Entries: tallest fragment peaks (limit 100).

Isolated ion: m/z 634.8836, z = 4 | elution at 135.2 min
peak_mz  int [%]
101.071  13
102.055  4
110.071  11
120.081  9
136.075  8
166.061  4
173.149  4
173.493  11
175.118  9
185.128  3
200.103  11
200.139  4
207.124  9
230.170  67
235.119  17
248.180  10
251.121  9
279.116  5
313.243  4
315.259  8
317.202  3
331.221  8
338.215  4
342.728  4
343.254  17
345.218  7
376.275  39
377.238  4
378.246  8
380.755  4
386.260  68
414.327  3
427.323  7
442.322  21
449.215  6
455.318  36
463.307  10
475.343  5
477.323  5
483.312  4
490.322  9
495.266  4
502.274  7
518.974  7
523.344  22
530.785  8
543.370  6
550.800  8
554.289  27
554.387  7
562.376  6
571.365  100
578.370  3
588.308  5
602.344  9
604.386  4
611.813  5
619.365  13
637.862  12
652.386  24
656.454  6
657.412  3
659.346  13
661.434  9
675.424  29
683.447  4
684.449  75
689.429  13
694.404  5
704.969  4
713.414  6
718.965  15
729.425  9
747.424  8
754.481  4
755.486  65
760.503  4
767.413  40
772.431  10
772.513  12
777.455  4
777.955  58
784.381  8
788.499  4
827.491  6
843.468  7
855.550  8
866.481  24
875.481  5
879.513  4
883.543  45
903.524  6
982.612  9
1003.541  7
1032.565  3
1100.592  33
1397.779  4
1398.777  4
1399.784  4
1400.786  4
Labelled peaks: 571.365 = b3, 684.449 = b4, 230.170 = whole tag, 755.486 = b5, 777.955 = y9++, 883.543 = b6, 767.413 = y4, 376.275 = y1, 455.318 = int PK(+229.16), 1100.592 = y7, 866.481 = y5, 652.386 = y3, 523.344 = y2, 442.322 = b2, 343.254 = b1, 235.119 = int PH, 718.965 = b9++, 101.071 = imm(Q), 689.429 = int PK(+229.16)PH, 110.071 = imm(H), 200.103 = int AQ, 207.124 = int PH-CO, 729.425 = y8++, 982.612 = b7, 120.081 = imm(F), 855.550 = a6, 550.800 = y7++, 315.259 = a1, 427.323 = int PK(+229.16)-CO, 1003.541 = y6, 518.974 = y9+++, 554.387 = int VPK(+229.16), 502.274 = y6++, 543.370 = a3, 656.454 = a4, 449.215 = int PHVD, 903.524 = int PK(+229.16)PHVD, 827.491 = y10++, 788.499 = int PK(+229.16)PHV, 102.055 = imm(E), 185.128 = int IA, 414.327 = a2
Best match: (+229.16)-LVEIAQVPK(+229.16)PHVDEFK(+229.16)
Match probability: 99%
Calculated monoisotopic mass: 2535.5033 Da
Precursor error: +0.8 ppm
Matched intensity: 66%
Bonds covered: 15 of 15
Order not fixed by the main ion series: none

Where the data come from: The biological source of the sample is Sus scrofa domesticus. Conditions of this sample: strain: Large White; material: myocardial tissue. The enzyme used for digestion was trypsin. Acquisition details: instrument Orbitrap Fusion, fragmentation HCD.